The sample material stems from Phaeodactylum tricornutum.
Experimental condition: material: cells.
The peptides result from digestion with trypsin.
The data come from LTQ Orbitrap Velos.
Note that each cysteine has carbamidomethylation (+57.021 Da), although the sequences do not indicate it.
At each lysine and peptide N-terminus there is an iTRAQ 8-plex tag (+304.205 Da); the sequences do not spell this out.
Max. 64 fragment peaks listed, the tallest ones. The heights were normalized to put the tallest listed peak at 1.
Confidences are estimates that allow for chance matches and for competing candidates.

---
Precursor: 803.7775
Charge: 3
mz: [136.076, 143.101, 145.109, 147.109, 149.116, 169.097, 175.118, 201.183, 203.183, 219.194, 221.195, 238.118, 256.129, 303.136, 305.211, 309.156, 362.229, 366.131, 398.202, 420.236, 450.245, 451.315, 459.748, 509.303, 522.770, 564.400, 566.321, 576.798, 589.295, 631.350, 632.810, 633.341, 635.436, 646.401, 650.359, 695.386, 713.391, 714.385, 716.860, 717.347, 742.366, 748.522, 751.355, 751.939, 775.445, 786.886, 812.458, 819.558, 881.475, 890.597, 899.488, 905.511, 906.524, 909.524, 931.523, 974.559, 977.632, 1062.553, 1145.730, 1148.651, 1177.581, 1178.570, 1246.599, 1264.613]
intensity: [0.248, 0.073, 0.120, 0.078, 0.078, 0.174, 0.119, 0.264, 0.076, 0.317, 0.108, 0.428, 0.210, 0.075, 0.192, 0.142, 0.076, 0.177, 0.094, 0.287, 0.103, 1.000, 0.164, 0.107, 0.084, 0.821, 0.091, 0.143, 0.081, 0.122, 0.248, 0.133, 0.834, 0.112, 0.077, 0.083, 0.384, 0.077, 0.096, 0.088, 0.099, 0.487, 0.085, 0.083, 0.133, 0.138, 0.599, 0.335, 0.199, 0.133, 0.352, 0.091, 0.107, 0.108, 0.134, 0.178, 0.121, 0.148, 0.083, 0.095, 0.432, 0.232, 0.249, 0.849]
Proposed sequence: GFGFVSYDSPASAALAIK - very high
Elemental formula: C98[13C]14H173N25[15N]2O31 | Precursor error: -3.9 ppm | Order taken from the database: P10-A11
Assignments: 136.08 = Imm-Y; 169.10 = int(PA); 238.12 = int(SPA-H2O); 256.13 = int(SPA); 305.21 = cleaved tag; 362.23 = b_1; 366.13 = int(SYD); 398.20 = int(PASAA); 451.32 = y_1; 509.30 = b_2; 564.40 = y_2; 566.32 = b_3; 635.44 = y_3; 695.39 = b_4-H2O; 713.39 = b_4; 748.52 = y_4; 812.46 = b_5; 819.56 = y_5; 881.48 = b_6-H2O; 890.60 = y_6; 899.49 = b_6; 977.63 = y_7; 1062.55 = b_7; 1145.73 = y_9; 1177.58 = b_8; 1246.60 = b_9-H2O; 1264.61 = b_9